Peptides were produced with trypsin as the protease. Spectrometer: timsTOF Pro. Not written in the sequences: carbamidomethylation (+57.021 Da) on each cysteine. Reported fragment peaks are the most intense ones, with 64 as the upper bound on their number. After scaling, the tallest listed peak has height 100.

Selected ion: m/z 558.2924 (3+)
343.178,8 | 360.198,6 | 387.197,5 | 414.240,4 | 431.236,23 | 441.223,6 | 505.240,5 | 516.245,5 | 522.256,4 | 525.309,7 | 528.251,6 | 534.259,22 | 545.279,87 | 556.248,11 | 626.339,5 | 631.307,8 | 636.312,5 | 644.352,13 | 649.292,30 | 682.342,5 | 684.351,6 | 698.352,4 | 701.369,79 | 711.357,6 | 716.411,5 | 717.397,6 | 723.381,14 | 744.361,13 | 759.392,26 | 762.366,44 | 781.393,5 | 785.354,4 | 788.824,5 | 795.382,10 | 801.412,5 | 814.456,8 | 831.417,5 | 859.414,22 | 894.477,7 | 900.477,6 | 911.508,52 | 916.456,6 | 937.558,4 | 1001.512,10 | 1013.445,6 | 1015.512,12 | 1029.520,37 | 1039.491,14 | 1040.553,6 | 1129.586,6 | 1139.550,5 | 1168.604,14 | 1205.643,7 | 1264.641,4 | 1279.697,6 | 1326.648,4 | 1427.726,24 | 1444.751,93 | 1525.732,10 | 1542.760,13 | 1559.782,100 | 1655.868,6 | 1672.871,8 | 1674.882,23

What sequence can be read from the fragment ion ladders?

In neutral form, the 3+ precursor at m/z 558.2924 has a mass of 1671.855 Da.

y series, read from the C-terminus, starting from water plus a proton (19.018):
y? 360.198: +341.180 = a gap (residues unknown)
y? 431.236: +71.038 = A
y? 545.279: +114.043 = N
y? 644.352: +99.073 = V
y? 701.369: +57.017 = G
y? 814.456: +113.087 = L/I
y? 911.508: +97.052 = P
y? 1040.553: +129.045 = E
y? 1444.751: +404.198 = a gap (residues unknown)
y? 1559.782: +115.031 = D
Whole peptide (MH+) minus the last y ion: 113.08 = L/I

We read the b series from the N-terminus, starting from a proton (1.007):
b? 762.366: +761.359 = a gap (residues unknown)
b? 859.414: +97.048 = P
b? 1029.520: +170.106 = maybe A + V, or G + L/I; order not shown

These singly charged ions give only part of the sequence: LD[404.198]EPLGVNA[341.180]. Mass does not tell L from I, so L stands for either.

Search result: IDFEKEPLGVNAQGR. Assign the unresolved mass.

404.198 Da is FEK, whose residues add up to 404.206.
341.180 Da is QGR, whose residues add up to 341.181.
Its calculated mass is 1671.858 Da, and the precursor gives 1671.855.

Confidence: very strong
Annotation:
mz,ion
343.178,y3-NH3
360.198,y3
431.236,y4
528.251,y5-NH3
534.259,internal-FEKE
545.279,y5
644.352,y6
684.351,y7-NH3
701.369,y7
744.361,b6-H2O
762.366,b6
814.456,y8
859.414,b7
894.477,y9-NH3
911.508,y9
1029.520,b9
1040.553,y10
1427.726,y13-NH3
1444.751,y13
1542.760,y14-NH3
1559.782,y14
1672.871,precursor